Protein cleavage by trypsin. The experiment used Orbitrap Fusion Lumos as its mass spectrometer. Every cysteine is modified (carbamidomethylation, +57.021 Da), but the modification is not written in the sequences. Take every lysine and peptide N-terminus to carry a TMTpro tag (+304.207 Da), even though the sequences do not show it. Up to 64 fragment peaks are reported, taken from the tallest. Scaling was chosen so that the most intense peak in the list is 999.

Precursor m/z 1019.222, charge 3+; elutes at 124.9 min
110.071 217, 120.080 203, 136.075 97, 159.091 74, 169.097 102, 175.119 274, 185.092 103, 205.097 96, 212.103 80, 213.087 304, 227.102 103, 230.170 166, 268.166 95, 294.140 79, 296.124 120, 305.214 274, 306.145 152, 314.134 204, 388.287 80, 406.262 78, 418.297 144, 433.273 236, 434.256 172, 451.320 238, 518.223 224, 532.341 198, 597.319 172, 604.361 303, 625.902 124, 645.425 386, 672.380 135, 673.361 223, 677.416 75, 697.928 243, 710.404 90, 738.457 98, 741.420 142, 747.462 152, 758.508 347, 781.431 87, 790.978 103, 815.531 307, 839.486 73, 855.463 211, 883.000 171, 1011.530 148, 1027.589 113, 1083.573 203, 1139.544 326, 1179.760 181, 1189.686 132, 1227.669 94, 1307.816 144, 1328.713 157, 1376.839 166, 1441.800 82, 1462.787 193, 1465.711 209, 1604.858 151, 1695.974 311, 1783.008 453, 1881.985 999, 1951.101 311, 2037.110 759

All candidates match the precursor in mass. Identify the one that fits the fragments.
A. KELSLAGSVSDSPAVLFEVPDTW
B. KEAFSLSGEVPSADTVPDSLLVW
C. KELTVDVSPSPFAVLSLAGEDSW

A, peptide KELSLAGSVSDSPAVLFEVPDTW.

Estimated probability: 98%
Fragment matches:
imm. F	120.08
imm. W	159.09
y1	205.10
int. PAV	268.17
int. PDT-H2O	296.12
intact tag	305.21
y2	306.15
int. PDT	314.13
y4	518.22
b6²⁺	625.90
b8²⁺	697.93
b9-H2O²⁺	738.46
b9²⁺	747.46
b10²⁺	790.98
b11-H2O²⁺	839.49
b12-H2O²⁺	883.00
b5	1179.76
b7	1307.82
b8-H2O	1376.84
b11	1695.97
b12	1783.01
b14	1951.10